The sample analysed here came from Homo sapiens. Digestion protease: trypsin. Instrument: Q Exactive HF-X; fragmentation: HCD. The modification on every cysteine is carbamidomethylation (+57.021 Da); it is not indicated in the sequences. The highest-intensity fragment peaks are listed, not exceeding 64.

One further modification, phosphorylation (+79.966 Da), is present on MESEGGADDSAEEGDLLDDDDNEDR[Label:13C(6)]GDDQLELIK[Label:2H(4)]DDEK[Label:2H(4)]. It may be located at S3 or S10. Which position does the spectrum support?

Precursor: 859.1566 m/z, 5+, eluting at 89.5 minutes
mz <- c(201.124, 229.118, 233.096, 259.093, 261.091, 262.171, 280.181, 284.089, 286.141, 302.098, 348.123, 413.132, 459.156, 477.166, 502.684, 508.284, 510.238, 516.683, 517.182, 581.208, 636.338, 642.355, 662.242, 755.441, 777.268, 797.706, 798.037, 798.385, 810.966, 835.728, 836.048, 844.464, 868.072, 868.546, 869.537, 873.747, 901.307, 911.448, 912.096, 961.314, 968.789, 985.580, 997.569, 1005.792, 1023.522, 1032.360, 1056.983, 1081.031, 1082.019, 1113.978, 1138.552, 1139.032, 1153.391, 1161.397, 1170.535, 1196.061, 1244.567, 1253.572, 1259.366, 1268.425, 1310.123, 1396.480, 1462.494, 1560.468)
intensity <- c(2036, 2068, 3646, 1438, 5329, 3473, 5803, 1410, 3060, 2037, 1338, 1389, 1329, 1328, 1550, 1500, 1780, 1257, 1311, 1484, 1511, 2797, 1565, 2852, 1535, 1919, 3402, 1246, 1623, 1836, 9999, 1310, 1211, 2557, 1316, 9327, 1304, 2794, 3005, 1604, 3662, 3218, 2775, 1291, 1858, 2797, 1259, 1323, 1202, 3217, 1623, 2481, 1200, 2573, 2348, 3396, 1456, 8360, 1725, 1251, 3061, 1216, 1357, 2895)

The site is S10, and the peptide is written MESEGGADDS[Phospho]AEEGDLLDDDDNEDR[Label:13C(6)]GDDQLELIK[Label:2H(4)]DDEK[Label:2H(4)]. For b3 at 348.123, b7 at 662.242 and b8 at 777.268, S10 gives a match and placement on S3 gives none.

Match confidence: 0.98
Peaks accounted for:
| m/z | ion |
|---|---|
| 836.048 | y21^3 |
| 873.747 | y22^3 |
| 1253.572 | y21^2 |
| 280.181 | y2 |
| 261.091 | b2 |
| 968.789 | y25^3 |
| 233.096 | a2 |
| 262.171 | y2-18 |
| 798.037 | y20^3+i |
| 1196.061 | y20^2 |
| 1310.123 | y22^2 |
| 286.141 | int. GDL |
| 1560.468 | b15 |
| 755.441 | y6 |
| 642.355 | y5 |
| 1032.360 | b11-98 |
| 911.448 | y23^3 |
| 997.569 | y8 |
| 1161.397 | b12-98 |
| 229.118 | int. DL |
| 302.098 | int. ADD |
| 201.124 | int. DL-28 |
| 797.706 | y20^3 |
| 1023.522 | y17^2 |
| 510.238 | y4 |
| 1259.366 | b12 |
| 1138.552 | y19^2 |
| 961.314 | b10-98 |
| 662.242 | b7 |
| 777.268 | b8 |
| 1244.567 | y21-18^2 |
| 259.093 | int. EE |
| 1462.494 | b15-98 |
| 348.123 | b3 |
| 459.156 | b4-18 |
| 477.166 | b4 |
| 1081.031 | y18^2 |
| 844.464 | y14^2 |